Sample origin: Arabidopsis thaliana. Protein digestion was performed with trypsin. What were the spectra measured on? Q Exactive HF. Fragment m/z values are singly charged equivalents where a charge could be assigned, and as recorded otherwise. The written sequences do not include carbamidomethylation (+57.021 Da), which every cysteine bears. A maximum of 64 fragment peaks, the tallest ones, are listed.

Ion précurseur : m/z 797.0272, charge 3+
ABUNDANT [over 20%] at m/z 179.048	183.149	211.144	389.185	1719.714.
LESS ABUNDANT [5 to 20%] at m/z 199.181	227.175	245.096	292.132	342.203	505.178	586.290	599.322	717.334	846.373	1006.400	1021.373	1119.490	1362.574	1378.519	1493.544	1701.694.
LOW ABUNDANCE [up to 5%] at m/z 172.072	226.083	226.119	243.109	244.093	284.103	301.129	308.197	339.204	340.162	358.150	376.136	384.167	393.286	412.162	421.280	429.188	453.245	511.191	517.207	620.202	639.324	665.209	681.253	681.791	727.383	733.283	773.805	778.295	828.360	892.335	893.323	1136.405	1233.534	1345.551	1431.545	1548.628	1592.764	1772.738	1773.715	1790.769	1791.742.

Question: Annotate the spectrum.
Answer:
m/z 172.07: internal NG
m/z 179.05: y1+
m/z 183.15: internal PI-CO
m/z 199.18: a2+
m/z 211.14: internal PI
m/z 226.08: internal NE-H2O
m/z 226.12: internal GAP
m/z 227.18: b2+
m/z 243.11: internal NGA
m/z 244.09: internal NE
m/z 245.10: internal PM[Oxidation]
m/z 292.13: y2+
m/z 301.13: internal WN
m/z 308.20: internal PIP
m/z 339.20: internal GAPI
m/z 340.16: internal NGAP
m/z 342.20: b3+
m/z 358.15: internal WNG
m/z 376.14: internal PM[Oxidation]M
m/z 389.19: y3+
m/z 421.28: internal PIPI
m/z 429.19: internal WNGA
m/z 505.18: internal PM[Oxidation]ME
m/z 517.21: internal ECLN
m/z 586.29: b5+
m/z 599.32: y5+
m/z 665.21: internal PM[Oxidation]MEC
m/z 717.33: b6+
m/z 727.38: y7+
m/z 778.30: internal PM[Oxidation]MECL
m/z 828.36: b7-H2O+
m/z 846.37: b7+
m/z 1006.40: b8+
m/z 1119.49: b9+
m/z 1233.53: b10+
m/z 1345.55: b11-NH3+
m/z 1362.57: b11+
m/z 1701.69: b14-H2O+
m/z 1719.71: b14+
m/z 1772.74: b15-H2O+
m/z 1773.72: b15-NH3+
m/z 1790.77: b15+

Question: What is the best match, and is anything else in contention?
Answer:
* IIDPM[Oxidation]MECLNEWNGAPIPIC: 95%

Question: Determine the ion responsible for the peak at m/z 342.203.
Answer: m/z 342.203, ion b3+, the first 3 residues (IID), charge 1+.